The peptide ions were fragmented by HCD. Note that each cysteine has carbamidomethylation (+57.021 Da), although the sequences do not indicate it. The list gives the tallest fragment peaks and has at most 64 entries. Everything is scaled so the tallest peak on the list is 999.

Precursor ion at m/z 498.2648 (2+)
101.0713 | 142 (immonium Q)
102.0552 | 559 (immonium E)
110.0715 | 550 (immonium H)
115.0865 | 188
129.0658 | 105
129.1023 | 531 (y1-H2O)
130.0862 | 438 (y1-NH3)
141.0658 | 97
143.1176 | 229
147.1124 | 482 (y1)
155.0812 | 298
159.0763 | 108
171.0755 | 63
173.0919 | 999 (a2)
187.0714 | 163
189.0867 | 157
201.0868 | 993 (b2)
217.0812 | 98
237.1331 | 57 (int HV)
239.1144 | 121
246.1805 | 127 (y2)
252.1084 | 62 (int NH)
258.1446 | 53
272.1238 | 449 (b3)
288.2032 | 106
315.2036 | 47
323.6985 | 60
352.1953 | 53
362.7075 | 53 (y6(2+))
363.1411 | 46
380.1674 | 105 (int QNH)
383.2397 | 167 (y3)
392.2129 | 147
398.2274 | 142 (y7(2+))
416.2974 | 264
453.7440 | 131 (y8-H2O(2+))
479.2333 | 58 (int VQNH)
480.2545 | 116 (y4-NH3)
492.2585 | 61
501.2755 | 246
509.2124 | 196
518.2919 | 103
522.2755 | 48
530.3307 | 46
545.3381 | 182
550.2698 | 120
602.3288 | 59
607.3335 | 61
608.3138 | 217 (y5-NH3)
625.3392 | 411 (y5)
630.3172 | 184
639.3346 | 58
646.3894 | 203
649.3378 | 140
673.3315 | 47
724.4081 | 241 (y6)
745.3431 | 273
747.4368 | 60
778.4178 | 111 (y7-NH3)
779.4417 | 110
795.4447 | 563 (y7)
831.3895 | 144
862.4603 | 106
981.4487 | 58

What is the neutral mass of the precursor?
994.515 Da, which is the difference m/z − 1.00728 multiplied by 2.

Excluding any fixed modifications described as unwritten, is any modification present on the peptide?
No.

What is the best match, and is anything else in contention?
AEAVQNHVK - 99%
Another precursor seems to contribute: RLSSGEDTTELRK (3+), giving y3 416.30, b5 501.28, y4 545.34, b6 630.32, y5 646.39, b7 745.34, y6 747.44, y7 862.46